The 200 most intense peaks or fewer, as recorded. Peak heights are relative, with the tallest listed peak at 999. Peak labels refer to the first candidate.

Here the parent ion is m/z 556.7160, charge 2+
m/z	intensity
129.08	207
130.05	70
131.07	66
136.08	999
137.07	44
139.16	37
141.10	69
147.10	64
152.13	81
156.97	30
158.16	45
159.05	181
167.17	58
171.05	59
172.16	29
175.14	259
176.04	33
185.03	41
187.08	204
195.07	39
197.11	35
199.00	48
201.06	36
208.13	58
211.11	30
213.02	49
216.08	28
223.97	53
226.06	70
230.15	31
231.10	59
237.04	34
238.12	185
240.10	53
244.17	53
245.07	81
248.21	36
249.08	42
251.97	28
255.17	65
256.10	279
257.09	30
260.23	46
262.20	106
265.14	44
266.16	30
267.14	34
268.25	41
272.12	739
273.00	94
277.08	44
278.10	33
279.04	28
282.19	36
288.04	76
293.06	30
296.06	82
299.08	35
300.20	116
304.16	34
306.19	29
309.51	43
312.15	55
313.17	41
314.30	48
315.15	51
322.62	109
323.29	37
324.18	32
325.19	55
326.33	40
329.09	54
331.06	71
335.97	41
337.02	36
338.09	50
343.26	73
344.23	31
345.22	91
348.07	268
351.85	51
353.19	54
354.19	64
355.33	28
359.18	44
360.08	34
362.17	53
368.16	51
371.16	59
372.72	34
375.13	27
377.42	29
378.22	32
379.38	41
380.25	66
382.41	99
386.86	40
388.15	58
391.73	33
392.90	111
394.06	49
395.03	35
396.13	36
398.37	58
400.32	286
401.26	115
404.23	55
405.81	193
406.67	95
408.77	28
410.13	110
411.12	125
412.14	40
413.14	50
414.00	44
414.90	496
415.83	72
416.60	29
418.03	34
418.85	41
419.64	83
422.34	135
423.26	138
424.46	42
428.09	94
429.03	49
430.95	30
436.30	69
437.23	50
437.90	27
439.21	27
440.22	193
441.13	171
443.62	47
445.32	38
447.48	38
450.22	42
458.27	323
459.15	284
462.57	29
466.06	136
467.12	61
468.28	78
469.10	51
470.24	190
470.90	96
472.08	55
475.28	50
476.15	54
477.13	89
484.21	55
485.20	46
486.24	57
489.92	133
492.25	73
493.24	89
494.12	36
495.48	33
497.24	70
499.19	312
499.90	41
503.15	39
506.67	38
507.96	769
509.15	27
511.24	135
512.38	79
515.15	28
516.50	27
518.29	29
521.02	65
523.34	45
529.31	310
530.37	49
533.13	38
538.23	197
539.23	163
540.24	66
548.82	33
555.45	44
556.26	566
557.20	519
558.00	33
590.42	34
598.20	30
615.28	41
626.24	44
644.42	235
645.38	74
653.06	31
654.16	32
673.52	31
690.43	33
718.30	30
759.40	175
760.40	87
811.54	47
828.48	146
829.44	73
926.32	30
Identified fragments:
| m/z | ion |
|---|---|
| 507.96 | parent-H3PO4 2+ |
| 272.12 | y2 |
| 414.90 | y7-H3PO4 2+ |
| 529.31 | y4 |
| 400.32 | y3 |
| 256.10 | b3-H3PO4 |
| 175.14 | y1 |
| 644.42 | y5 |
| 187.08 | b2 |
| 159.05 | a2 |
| 759.40 | y6 |
| 828.48 | y7-H3PO4 |
| 760.40 | y6 isotope |
| 645.38 | y5 isotope |
| 829.44 | y7-H3PO4 isotope |
| 371.16 | b4-H3PO4 |
| 486.24 | b5-H3PO4 |
| 530.37 | y4 isotope |
| 615.28 | b6-H3PO4 |
ID: GES[+79.9663]DDEKPR, 0.99
PTMs: phosphorylation on S3
Calculated mass: 1111.4183 Da
Explained intensity: 25%
Bonds covered: 7 of 8

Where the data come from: Sample species: Mus musculus. Which instrument? Orbitrap Fusion Lumos. MS2 resolution: low (0.5 m/z tolerance).